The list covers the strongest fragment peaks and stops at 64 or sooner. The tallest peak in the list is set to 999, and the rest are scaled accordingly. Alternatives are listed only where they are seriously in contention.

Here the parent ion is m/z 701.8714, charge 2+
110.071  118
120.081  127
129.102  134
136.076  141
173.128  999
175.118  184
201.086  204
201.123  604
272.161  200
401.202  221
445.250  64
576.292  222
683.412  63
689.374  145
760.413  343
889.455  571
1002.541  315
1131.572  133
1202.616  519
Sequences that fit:
  TVAEIEALMQAAR | favoured, 70%
  TVAEIEALMAQAR | outside chance, 30%
Another sequence also explains some of the peaks.
Measured neutral mass: 1401.728 Da
Matched peaks for the first candidate: a2 at 173.128, y1 at 175.118, int(AE) at 201.086, b2 at 201.123, b3 at 272.161, b4 at 401.202, y4 at 445.250, y5 at 576.292, y6 at 689.374, y7 at 760.413, y8 at 889.455, y9 at 1002.541, y10 at 1131.572, y11 at 1202.616

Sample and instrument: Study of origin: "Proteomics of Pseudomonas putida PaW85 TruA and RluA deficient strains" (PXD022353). Sample origin: Pseudomonas putida KT2440. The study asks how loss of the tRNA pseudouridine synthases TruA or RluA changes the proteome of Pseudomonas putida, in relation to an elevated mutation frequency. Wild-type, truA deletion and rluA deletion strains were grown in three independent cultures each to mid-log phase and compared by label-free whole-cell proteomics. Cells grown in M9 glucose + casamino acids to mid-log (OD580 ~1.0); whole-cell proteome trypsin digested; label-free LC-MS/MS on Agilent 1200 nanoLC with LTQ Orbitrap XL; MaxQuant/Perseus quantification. Sample details: strain: PaW85 (KT2440 isogenic); material: whole cells; genotype: rluA deletion; medium: M9 glucose + casamino acids; time: mid-log phase. Proteins were digested with trypsin. Measured on LTQ Orbitrap XL.